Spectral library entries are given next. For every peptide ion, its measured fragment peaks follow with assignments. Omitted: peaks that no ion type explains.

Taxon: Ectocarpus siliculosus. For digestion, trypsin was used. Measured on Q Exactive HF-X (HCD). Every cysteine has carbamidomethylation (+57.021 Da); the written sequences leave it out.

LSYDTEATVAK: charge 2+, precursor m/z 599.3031
84.08   38 "imm. K-NH3",
86.10   58 "imm. L/I",
129.10   100 "y1-H2O",
130.09   16 "y1-NH3",
136.08   88 "imm. Y",
147.11   26 "y1",
173.13   13 "a2",
201.12   11 "b2",
719.40   10 "y7",
834.42   10 "y8",
997.48   11 "y9",
1084.51   8 "y10"
Chance of being right: 99%

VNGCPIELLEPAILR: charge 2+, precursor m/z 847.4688
133.04   14 "imm. C(cam)",
169.10   9 "int PA",
175.12   15 "y1",
183.15   47 "int PI-CO",
211.14   42 "int PI",
214.12   22 "b2",
271.14   39 "b3",
332.10   13 "int NGC",
403.18   13 "a4",
431.17   15 "b4",
453.27   11 "int PIEL",
569.38   45 "y5",
632.39   12 "y11++",
698.42   31 "y6",
811.51   32 "y7",
924.59   29 "y8",
1053.63   36 "y9",
1263.77   100 "y11"
Chance of being right: 99%

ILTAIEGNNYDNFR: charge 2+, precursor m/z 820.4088
120.08   20 "imm. F",
136.08   27 "imm. Y",
157.13   15 "int AI-CO",
173.09   22 "int TA",
175.12   23 "y1",
185.13   14 "int AI",
199.18   59 "a2",
215.14   15 "int LT",
227.18   47 "b2",
268.17   24 "int LTA-H2O",
286.18   28 "int LTA",
310.21   22 "b3-H2O",
328.22   27 "b3",
371.27   12 "a4",
381.25   38 "b4-H2O",
399.26   35 "b4",
436.23   30 "y3",
714.32   13 "y5",
942.40   12 "y7",
999.43   84 "y8",
1110.46   14 "y9-H2O",
1111.44   18 "y9-NH3",
1128.47   100 "y9",
1241.56   44 "y10",
1312.59   24 "y11",
1413.64   36 "y12"
Chance of being right: 99%